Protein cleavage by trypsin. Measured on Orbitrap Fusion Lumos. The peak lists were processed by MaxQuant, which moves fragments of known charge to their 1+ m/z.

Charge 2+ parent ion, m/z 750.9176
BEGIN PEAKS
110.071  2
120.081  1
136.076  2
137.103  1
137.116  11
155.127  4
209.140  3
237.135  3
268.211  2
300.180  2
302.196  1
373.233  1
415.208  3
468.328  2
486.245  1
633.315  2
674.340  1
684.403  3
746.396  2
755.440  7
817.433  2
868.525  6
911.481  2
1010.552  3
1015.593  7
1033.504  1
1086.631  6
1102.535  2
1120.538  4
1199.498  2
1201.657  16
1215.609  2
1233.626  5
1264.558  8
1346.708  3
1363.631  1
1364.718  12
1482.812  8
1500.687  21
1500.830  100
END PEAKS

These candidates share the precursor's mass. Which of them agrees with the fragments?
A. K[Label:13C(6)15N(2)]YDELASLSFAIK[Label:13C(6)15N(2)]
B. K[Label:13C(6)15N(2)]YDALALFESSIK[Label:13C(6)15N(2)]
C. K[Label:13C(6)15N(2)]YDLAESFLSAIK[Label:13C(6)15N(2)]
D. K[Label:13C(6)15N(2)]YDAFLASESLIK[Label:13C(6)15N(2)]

Answer: D
The b and y ions that match come to 9 for A, 11 for B, 9 for C and 20 for D.

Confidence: almost certain, 99%
Peak labels:
prec 1500.830
y11 1201.657
y12 1364.718
y1-H2O 137.116
y9 1015.593
y7 755.440
y8 868.525
y10 1086.631
b11 1233.626
b10 1120.538
y1 155.127
y6 684.403
b12 1346.708
b3 415.208
b6 746.396
b7 817.433
y2 268.211
y4 468.328
b5 633.315
b11-H2O 1215.609
b2 300.180
b10-H2O 1102.535
Imm-Y 136.076
Imm-F 120.081
b9 1033.504
b4 486.245